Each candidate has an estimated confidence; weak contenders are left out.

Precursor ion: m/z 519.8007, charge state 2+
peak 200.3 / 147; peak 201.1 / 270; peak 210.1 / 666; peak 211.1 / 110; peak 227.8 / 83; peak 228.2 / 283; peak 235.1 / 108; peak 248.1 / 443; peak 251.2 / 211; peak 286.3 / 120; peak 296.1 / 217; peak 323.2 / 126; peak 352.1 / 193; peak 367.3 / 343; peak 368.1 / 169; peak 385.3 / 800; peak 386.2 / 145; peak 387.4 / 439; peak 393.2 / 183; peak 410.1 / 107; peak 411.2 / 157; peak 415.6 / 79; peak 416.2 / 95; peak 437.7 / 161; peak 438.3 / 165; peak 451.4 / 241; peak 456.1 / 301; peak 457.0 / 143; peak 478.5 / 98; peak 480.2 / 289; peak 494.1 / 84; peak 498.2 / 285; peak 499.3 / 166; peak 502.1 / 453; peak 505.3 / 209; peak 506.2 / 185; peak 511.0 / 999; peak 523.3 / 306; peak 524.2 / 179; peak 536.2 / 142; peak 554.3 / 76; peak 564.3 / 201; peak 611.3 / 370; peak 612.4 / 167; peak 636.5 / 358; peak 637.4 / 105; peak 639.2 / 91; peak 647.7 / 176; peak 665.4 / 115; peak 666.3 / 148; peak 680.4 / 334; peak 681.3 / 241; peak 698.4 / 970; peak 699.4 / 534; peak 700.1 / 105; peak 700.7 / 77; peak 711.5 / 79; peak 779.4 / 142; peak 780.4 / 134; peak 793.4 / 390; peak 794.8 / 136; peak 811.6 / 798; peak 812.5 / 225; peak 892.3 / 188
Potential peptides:
* QVISIIHTQ, 0.99
PTMs: none; Precursor error: -0.1 ppm; Share of listed intensity explained: 45%; Cleavages seen: 7 of 8; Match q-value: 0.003; Precursor neutral mass: 1037.587 Da; Cleavage: one end was not made by the enzyme; Stretches of unproven order: T8-Q9
Interpreted peaks: p-H2O++ at 511.0 | y6 at 698.4 | y3 at 385.3 | y7 at 811.6 | b2-H2O at 210.1 | y6 iso1 at 699.4 | y2 at 248.1 | y5 at 611.3 | y8++ at 456.1 | y4 at 498.2 | b2 at 228.2 | y7 iso1 at 812.5 | y5 iso1 at 612.4 | b4-NH3 at 411.2 | y3 iso1 at 386.2 | b3-H2O at 323.2

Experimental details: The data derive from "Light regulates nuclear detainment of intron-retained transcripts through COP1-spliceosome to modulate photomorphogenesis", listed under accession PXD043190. Sample origin: Arabidopsis thaliana. Sample conditions: genotype: DCS5 overexpression (YFP tag); treatment: immunoprecipitation bait DCS5 (YFP tag). Proteolysis: trypsin. MS instrument: Orbitrap Fusion | fragmentation: HCD. Low-resolution MS/MS; allow 0.5 m/z on fragment masses.